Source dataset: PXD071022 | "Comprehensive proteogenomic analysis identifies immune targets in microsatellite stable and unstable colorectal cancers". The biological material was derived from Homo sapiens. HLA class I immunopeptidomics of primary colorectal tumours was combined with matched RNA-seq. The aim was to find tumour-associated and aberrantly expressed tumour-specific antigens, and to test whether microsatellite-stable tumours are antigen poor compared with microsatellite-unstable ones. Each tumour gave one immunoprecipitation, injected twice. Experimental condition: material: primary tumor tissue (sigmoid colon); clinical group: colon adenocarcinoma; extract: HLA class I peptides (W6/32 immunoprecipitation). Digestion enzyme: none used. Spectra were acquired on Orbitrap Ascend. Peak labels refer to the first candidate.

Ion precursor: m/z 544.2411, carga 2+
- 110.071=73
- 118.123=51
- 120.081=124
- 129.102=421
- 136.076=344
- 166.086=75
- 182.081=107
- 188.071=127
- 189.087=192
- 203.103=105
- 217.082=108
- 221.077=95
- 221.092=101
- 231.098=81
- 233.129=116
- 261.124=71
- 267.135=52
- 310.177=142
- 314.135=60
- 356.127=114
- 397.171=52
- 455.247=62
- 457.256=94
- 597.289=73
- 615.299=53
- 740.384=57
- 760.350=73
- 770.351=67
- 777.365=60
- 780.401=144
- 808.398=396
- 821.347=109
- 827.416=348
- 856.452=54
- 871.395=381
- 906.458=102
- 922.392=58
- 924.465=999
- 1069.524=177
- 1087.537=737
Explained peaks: 166.086 y(1) +F, 267.135 y(2) +T, 770.351 y(6), 871.395 y(7) +T, 217.082 b(2) +SE, 821.347 b(7), 922.392 b(8) +T, 189.087 a(2), 120.081 imm(F)
First choice: SETSRMETF
Confidence: secure
Mass error: +2.3 ppm; From protein: HAUS augmin-like complex subunit 6 (HAUS6, Q7Z4H7); Residues: 706-714; Observed mass: 1086.468 Da
Probably mixed in: YPSETTVKY (2+, m/z 544.27): 182.081 y(1), 261.124 b(2), 310.177 y(2), 740.384 y(6), 827.416 y(7), 906.458 b(8), 924.465 y(8)